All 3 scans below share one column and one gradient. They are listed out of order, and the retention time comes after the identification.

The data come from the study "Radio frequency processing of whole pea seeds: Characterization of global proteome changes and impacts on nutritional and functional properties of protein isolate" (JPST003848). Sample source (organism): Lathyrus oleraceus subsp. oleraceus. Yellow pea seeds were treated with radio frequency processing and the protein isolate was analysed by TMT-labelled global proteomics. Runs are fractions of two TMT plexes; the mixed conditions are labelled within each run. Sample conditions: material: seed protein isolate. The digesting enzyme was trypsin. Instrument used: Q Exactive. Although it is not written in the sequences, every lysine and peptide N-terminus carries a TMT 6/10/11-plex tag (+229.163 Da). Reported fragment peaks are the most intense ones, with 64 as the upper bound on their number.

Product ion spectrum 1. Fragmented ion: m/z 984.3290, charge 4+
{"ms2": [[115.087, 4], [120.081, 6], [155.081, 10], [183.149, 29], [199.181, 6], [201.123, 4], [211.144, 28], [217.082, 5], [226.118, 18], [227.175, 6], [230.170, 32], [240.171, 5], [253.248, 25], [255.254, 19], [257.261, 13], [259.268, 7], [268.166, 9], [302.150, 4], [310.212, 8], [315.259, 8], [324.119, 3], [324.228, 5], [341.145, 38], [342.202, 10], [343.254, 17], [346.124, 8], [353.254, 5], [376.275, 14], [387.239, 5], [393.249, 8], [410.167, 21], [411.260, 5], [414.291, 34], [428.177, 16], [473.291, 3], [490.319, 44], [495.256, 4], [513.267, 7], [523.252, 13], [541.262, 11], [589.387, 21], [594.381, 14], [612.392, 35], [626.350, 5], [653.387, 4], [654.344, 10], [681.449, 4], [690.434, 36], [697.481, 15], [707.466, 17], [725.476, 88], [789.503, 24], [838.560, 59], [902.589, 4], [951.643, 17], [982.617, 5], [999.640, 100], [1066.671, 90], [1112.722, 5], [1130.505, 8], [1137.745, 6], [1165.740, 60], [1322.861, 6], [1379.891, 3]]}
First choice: IAPTILLDVPQDSLIMSEEIFGPLLPIVTVNK
How sure: fairly high
Marked peaks:
m/z 376.275: y1
m/z 490.319: y2
m/z 589.387: y3
m/z 690.434: y4
m/z 789.503: y5
m/z 902.589: y6
m/z 999.640: y7
m/z 1112.722: y8
m/z 1322.861: y10
m/z 1379.891: y11
m/z 343.254: b1
m/z 414.291: b2
m/z 612.392: b4
m/z 725.476: b5
m/z 838.560: b6
m/z 951.643: b7
m/z 1066.671: b8
m/z 1165.740: b9
m/z 473.291: y2-NH3
m/z 982.617: y7-NH3
m/z 594.381: b4-H2O
m/z 707.466: b5-H2O
m/z 315.259: a1
m/z 697.481: a5
m/z 1137.745: a9
m/z 155.081: GP internal
m/z 183.149: PL-CO internal
m/z 199.181: IL-CO internal
m/z 201.123: SL internal
m/z 211.144: PL internal
m/z 217.082: SE internal
m/z 226.118: PQ internal
m/z 227.175: IL internal
m/z 268.166: GPL internal
m/z 302.150: FGP internal
m/z 310.212: PIV internal
m/z 324.228: PLL internal
m/z 341.145: PQD internal
m/z 342.202: LLD internal
m/z 346.124: SEE internal
m/z 411.260: PIVT internal
m/z 428.177: PQDS internal
m/z 541.262: PQDSL internal
m/z 653.387: PTILLD internal
m/z 654.344: PQDSLI internal
m/z 120.081: imm. F
m/z 230.170: cleaved tag
tR = 113.8 min

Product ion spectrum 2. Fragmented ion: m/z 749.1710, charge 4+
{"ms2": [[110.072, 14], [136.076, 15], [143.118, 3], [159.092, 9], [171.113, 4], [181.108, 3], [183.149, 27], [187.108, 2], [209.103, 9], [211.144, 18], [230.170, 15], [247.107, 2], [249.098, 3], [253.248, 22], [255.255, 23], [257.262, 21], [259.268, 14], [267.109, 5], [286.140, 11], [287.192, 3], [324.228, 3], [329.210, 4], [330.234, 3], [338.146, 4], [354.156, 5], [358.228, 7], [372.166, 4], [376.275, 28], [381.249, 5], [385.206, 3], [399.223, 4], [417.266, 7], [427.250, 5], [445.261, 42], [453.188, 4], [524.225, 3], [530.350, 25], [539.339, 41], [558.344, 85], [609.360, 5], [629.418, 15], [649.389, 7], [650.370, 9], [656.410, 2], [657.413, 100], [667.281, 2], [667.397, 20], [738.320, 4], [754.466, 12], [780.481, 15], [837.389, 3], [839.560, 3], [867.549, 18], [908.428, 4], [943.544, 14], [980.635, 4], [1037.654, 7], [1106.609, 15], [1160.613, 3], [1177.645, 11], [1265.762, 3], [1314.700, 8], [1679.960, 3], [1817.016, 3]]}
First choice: GASLVPLLGIDVWEHAYYLQYK
How sure: high
Marked peaks:
m/z 376.275: y1
m/z 539.339: y2
m/z 667.397: y3
m/z 780.481: y4
m/z 943.544: y5
m/z 1106.609: y6
m/z 1177.645: y7
m/z 1314.700: y8
m/z 287.192: b1
m/z 358.228: b2
m/z 445.261: b3
m/z 558.344: b4
m/z 657.413: b5
m/z 754.466: b6
m/z 867.549: b7
m/z 980.635: b8
m/z 1037.654: b9
m/z 1265.762: b11
m/z 1679.960: b14
m/z 1817.016: b15
m/z 649.389: y3-H2O
m/z 650.370: y3-NH3
m/z 1160.613: y7-NH3
m/z 427.250: b3-H2O
m/z 330.234: a2
m/z 417.266: a3
m/z 530.350: a4
m/z 629.418: a5
m/z 839.560: a7
m/z 143.118: LG-CO internal
m/z 171.113: LG internal
m/z 181.108: HA-CO internal
m/z 183.149: PL-CO internal
m/z 209.103: HA internal
m/z 211.144: PL internal
m/z 249.098: EH-H2O internal
m/z 267.109: EH internal
m/z 286.140: GID internal
m/z 324.228: PLL internal
m/z 338.146: EHA internal
m/z 372.166: HAY internal
m/z 381.249: PLLG internal
m/z 385.206: GIDV internal
m/z 399.223: LGID internal
m/z 453.188: WEH internal
m/z 524.225: WEHA internal
m/z 609.360: PLLGID internal
m/z 110.072: imm. H
m/z 136.076: imm. Y
m/z 159.092: imm. W
m/z 230.170: cleaved tag
tR = 92.5 min

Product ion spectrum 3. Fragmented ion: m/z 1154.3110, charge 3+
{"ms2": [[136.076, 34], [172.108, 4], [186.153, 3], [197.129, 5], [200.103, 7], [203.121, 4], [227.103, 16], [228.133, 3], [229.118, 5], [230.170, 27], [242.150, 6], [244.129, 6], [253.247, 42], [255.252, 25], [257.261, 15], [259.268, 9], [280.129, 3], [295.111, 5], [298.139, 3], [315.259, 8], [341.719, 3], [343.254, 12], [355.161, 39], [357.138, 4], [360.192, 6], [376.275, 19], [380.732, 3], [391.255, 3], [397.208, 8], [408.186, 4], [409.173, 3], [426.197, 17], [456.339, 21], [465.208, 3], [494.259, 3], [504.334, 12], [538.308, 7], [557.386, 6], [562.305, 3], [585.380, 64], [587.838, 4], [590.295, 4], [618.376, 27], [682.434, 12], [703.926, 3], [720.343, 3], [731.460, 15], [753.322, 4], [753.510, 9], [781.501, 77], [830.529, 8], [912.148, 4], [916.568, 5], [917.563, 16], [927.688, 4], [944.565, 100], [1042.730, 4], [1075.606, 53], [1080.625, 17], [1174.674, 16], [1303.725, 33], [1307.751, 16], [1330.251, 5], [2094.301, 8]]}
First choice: LLEPVYMVEIQAPEQALGGIYSVLNQK
How sure: high
Marked peaks:
m/z 376.275: y1
m/z 504.334: y2
m/z 618.376: y3
m/z 731.460: y4
m/z 830.529: y5
m/z 917.563: y6
m/z 1080.625: y7
m/z 1307.751: y10
m/z 343.254: b1
m/z 456.339: b2
m/z 585.380: b3
m/z 682.434: b4
m/z 781.501: b5
m/z 944.565: b6
m/z 1075.606: b7
m/z 1174.674: b8
m/z 1303.725: b9
m/z 315.259: a1
m/z 557.386: a3
m/z 753.510: a5
m/z 916.568: a6
m/z 172.108: QA-CO internal
m/z 197.129: PV internal
m/z 200.103: QA internal
m/z 227.103: EP internal
m/z 228.133: LN internal
m/z 229.118: VE internal
m/z 242.150: IQ internal
m/z 280.129: APE-H2O internal
m/z 295.111: YM internal
m/z 298.139: APE internal
m/z 355.161: PEQ internal
m/z 360.192: PVY internal
m/z 426.197: QAPE internal
m/z 136.076: imm. Y
m/z 230.170: cleaved tag
tR = 105.1 min